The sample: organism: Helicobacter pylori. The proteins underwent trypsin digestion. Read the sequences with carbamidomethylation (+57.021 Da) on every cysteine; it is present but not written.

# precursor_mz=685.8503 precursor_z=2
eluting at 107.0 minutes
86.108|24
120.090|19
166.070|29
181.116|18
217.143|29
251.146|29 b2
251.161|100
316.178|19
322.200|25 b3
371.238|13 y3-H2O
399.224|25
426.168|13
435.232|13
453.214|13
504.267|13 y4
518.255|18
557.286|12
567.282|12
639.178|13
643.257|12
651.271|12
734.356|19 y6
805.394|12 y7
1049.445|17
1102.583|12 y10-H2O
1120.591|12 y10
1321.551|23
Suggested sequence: LHAPFATEDEIK [very likely, 90%]
Mods: none
Molecular formula: C62H95N15O20
Error: -1.3 ppm
Intensity explained: 24%
Bonds covered: 5 of 11
Taxon: Helicobacter pylori
Order not shown by the fragments: L1-H2, P4-F5, T7-E8, D9-K12